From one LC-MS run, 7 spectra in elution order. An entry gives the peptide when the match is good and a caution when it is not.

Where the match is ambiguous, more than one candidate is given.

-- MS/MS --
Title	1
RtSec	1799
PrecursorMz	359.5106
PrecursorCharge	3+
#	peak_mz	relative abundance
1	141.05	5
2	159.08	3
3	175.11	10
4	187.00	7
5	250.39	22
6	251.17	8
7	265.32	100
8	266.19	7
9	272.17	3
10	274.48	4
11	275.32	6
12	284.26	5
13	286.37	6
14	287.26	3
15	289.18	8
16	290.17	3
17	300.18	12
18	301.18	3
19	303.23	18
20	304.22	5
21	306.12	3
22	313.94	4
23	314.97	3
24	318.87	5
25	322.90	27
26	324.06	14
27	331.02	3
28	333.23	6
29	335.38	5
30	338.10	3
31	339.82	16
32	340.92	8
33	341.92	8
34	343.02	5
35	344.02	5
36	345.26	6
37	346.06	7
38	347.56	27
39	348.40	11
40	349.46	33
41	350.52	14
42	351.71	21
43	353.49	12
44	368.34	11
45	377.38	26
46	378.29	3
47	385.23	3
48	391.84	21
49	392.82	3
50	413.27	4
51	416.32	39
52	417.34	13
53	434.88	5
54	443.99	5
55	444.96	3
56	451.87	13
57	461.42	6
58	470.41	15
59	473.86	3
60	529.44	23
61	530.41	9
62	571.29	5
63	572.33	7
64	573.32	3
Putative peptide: DQATMLNGAR
Match confidence: 0.35
Other candidates: something unlisted (0.65)
Measured neutral mass: 1075.510 Da
Annotation:
| m/z | ion |
|---|---|
| 175.11 | y_1 |
| 265.32 | b_5-H2O++ |
| 303.23 | y_3 |
| 416.32 | b_8++ or b_4 |
| 451.87 | b_9++ |

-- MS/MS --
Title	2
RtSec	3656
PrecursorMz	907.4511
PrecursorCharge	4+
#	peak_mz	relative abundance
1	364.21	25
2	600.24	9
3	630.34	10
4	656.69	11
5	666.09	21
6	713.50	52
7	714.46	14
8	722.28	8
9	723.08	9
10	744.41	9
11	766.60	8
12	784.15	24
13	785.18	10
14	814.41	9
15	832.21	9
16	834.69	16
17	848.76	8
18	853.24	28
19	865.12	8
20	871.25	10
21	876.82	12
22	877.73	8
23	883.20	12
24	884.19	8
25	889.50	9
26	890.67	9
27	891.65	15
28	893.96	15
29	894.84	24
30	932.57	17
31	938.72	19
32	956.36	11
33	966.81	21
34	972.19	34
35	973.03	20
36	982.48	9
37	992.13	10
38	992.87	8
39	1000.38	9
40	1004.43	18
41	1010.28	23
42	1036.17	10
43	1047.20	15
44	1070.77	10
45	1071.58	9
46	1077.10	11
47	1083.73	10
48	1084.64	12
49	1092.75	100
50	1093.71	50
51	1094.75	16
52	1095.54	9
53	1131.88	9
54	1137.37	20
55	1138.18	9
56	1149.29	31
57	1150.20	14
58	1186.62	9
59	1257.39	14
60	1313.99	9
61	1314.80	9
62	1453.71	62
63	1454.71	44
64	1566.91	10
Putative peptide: VTQAAEITSVDNTINSDTVVSIGHTESINPDDGVK
Match confidence: 0.90
Molecular formula: C151H248N42O61; Theoretical neutral mass: 3625.7595 Da; Measured neutral mass: 3625.775 Da
Annotation:
| m/z | ion |
|---|---|
| 600.24 | b_6 |
| 630.34 | y_6 |
| 713.50 | b_7 |
| 714.46 | b_7 isotope |
| 722.28 | b_14++ |
| 744.41 | y_7 |
| 766.60 | y_22+++ |
| 814.41 | b_8 |
| 834.69 | y_16++ |
| 938.72 | y_27+++ |
| 972.19 | y_28+++ |
| 982.48 | b_10-H2O |
| 992.13 | y_19++ |
| 1000.38 | b_10 |
| 1092.75 | y_21++ |
| 1149.29 | y_22++ |
| 1313.99 | y_25++ |

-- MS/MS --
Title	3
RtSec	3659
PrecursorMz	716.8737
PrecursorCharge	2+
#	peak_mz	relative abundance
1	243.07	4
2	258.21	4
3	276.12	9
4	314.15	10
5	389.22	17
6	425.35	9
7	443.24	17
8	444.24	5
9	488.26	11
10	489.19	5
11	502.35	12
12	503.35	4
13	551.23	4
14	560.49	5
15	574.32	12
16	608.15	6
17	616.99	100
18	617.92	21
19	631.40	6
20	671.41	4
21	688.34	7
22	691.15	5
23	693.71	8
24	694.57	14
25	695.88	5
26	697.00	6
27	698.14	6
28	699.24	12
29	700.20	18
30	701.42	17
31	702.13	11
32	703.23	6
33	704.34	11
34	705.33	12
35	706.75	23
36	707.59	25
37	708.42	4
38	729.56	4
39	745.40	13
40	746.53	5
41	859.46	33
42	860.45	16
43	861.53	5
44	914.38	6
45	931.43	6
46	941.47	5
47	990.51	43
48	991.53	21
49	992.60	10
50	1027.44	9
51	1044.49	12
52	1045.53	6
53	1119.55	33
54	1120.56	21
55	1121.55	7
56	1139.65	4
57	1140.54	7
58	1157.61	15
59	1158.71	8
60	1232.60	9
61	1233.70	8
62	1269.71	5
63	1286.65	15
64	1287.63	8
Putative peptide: unassigned
Measured neutral mass: 1431.733 Da

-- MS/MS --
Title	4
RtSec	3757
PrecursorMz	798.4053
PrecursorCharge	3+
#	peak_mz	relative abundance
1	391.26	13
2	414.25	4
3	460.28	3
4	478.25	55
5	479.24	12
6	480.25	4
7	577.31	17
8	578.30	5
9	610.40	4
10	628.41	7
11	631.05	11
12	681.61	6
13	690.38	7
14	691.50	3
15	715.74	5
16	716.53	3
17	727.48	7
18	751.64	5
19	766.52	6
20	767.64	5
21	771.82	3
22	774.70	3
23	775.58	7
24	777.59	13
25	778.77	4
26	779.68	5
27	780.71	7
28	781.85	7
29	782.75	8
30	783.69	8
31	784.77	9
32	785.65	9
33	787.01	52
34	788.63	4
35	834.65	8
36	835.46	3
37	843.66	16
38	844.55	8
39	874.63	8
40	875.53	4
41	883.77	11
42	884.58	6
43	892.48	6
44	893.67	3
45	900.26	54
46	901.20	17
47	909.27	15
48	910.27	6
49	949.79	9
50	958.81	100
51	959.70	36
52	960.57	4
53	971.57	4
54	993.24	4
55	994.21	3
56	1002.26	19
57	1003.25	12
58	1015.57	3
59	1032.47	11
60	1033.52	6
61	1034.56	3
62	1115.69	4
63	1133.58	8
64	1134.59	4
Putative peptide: VSLNTISEGMTPEAATTIVSPM[+15.9949]K
Match confidence: 0.98
Molecular formula: C101H173N25O37S2; Theoretical neutral mass: 2392.1866 Da; Measured neutral mass: 2392.194 Da
Annotation:
| m/z | ion |
|---|---|
| 391.26 | y_3 |
| 414.25 | b_4 |
| 460.28 | y_4-H2O |
| 478.25 | y_4 |
| 479.24 | y_4 isotope |
| 577.31 | y_5 |
| 578.30 | y_5 isotope |
| 610.40 | b_6-H2O |
| 628.41 | b_6 |
| 631.05 | y_12++ |
| 690.38 | y_6 |
| 691.50 | y_6 isotope |
| 775.58 | y_15++ |
| 843.66 | b_17-H2O++ |
| 874.63 | y_17-H2O++ or y_8-H2O |
| 883.77 | y_17++ |
| 892.48 | y_8 |
| 893.67 | y_8 isotope |
| 900.26 | b_18-H2O++ |
| 909.27 | b_18++ |
| 949.79 | b_19-H2O++ |
| 958.81 | b_19++ |
| 1002.26 | b_20++ |
| 1032.47 | b_10 |
| 1033.52 | b_10 isotope |
| 1133.58 | b_11 |
| 1134.59 | b_11 isotope |

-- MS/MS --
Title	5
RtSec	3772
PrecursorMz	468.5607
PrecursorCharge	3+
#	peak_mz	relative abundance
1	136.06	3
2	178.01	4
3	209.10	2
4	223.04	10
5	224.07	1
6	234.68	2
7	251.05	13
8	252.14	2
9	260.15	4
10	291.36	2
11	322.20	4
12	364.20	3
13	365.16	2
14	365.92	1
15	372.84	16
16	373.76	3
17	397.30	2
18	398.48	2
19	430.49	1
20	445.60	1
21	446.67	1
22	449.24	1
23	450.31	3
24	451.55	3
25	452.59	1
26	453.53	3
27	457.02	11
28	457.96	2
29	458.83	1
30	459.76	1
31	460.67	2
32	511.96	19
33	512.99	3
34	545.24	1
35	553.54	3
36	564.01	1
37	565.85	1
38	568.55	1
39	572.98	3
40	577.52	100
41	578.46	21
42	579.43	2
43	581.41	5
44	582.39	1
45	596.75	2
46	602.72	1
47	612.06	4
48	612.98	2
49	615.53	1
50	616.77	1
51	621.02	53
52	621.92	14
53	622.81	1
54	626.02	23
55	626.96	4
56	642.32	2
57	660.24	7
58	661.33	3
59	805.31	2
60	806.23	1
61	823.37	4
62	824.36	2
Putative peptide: YSMYDYLAHIK
Match confidence: 0.99
Molecular formula: C66H94N14O18S; Theoretical neutral mass: 1402.6591 Da; Measured neutral mass: 1402.660 Da
Annotation:
| m/z | ion |
|---|---|
| 223.04 | a_2 |
| 251.05 | b_2 |
| 260.15 | y_2 |
| 372.84 | y_6++ |
| 450.31 | y_4-H2O |
| 511.96 | y_8++ |
| 572.98 | b_9++ |
| 577.52 | y_9++ |
| 581.41 | y_5 |
| 582.39 | y_5 isotope |
| 621.02 | y_10++ |
| 660.24 | b_5 |
| 661.33 | b_5 isotope |
| 823.37 | b_6 |
| 824.36 | b_6 isotope |

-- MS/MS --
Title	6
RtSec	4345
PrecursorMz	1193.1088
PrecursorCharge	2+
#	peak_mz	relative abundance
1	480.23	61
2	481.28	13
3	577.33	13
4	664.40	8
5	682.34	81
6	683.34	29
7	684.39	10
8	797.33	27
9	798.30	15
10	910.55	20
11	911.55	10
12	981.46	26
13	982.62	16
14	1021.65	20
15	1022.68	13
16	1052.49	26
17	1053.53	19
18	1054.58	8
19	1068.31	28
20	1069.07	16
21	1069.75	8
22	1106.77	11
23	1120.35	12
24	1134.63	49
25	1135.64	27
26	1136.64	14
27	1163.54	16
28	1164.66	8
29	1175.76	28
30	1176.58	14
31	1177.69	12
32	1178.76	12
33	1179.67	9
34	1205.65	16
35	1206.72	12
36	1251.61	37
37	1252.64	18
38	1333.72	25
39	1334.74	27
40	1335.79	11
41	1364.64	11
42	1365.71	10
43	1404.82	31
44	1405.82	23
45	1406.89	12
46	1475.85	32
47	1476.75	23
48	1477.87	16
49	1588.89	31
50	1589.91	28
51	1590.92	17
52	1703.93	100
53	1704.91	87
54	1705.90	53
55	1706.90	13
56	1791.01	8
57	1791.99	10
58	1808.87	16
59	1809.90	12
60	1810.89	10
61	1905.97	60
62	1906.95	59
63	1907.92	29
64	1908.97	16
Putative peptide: SYGIRPSFIIAQAALDSDFGEK
Match confidence: 0.99
Molecular formula: C108H165N27O34; Theoretical neutral mass: 2384.2012 Da; Measured neutral mass: 2384.203 Da
Annotation:
| m/z | ion |
|---|---|
| 480.23 | y_4 |
| 481.28 | y_4 isotope |
| 577.33 | b_5 |
| 664.40 | y_6-H2O |
| 682.34 | y_6 |
| 683.34 | y_6 isotope |
| 797.33 | y_7 |
| 798.30 | y_7 isotope |
| 910.55 | y_8 |
| 911.55 | y_8 isotope |
| 981.46 | y_9 |
| 982.62 | y_9 isotope |
| 1021.65 | b_9 |
| 1022.68 | b_9 isotope |
| 1052.49 | y_10 |
| 1053.53 | y_10 isotope |
| 1068.31 | y_20++ |
| 1134.63 | b_10 |
| 1135.64 | b_10 isotope |
| 1163.54 | y_11-NH3 |
| 1164.66 | y_11-NH3 isotope |
| 1205.65 | b_11 |
| 1206.72 | b_11 isotope |
| 1251.61 | y_12 |
| 1252.64 | y_12 isotope |
| 1333.72 | b_12 |
| 1364.64 | y_13 |
| 1365.71 | y_13 isotope |
| 1404.82 | b_13 |
| 1405.82 | b_13 isotope |
| 1475.85 | b_14 |
| 1476.75 | b_14 isotope |
| 1588.89 | b_15 |
| 1589.91 | b_15 isotope |
| 1703.93 | b_16 |
| 1704.91 | b_16 isotope |
| 1791.01 | b_17 |
| 1808.87 | y_17 |
| 1809.90 | y_17 isotope |
| 1905.97 | b_18 |
| 1906.95 | b_18 isotope |

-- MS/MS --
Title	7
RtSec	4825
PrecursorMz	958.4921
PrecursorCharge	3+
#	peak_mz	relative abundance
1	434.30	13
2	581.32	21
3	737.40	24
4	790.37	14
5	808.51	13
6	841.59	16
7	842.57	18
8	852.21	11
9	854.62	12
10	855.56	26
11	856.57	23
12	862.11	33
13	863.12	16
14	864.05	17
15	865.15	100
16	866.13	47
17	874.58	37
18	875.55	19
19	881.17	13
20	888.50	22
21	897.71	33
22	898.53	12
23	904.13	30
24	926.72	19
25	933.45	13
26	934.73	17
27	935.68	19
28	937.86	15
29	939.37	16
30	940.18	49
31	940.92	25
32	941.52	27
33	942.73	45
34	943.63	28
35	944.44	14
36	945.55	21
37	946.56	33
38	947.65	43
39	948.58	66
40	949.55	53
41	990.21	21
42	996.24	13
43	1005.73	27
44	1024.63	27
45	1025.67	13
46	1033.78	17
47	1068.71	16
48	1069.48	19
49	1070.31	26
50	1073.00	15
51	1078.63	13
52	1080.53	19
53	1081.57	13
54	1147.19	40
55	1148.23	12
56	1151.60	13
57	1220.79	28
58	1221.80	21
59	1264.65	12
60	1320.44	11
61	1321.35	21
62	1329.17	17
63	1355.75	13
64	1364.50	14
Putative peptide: TIAAAQYASGADIVYQVAGGTGAGVFSEAK
Match confidence: 0.90
Molecular formula: C127H197N33O43; Theoretical neutral mass: 2872.4243 Da; Measured neutral mass: 2872.454 Da
Annotation:
| m/z | ion |
|---|---|
| 434.30 | y_4 |
| 581.32 | y_5 |
| 737.40 | y_7 |
| 790.37 | b_8 |
| 808.51 | y_8 |
| 862.11 | b_17++ |
| 888.50 | b_18-H2O++ |
| 897.71 | b_18++ |
| 945.55 | b_20-H2O++ |
| 996.24 | b_21-H2O++ |
| 1024.63 | b_22-H2O++ |
| 1033.78 | b_22++ or y_22-H2O++ |
| 1080.53 | y_12 |
| 1081.57 | y_12 isotope |
| 1147.19 | b_25++ |
| 1151.60 | y_13 |
| 1220.79 | b_26++ |
| 1364.50 | b_29++ |

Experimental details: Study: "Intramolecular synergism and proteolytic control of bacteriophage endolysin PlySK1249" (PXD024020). Species listed for the study: Streptococcus agalactiae FSL S3-026 and Streptococcus dysgalactiae subsp. equisimilis SK1249. The study examines how the multidomain architecture of the Streptococcus dysgalactiae phage endolysin PlySK1249 (amidase, LysM binding and CHAP endopeptidase domains) contributes to lysis and how host cell wall proteases cleave it. LC-MS/MS was used for three purposes: peptidoglycan digests from the full enzyme and truncated constructs, gel bands of proteolysed endolysin, and size-exclusion fractions of a cell wall protein extract, to identify the proteases. The proteins underwent trypsin digestion. Fragment tolerance: 0.5 m/z.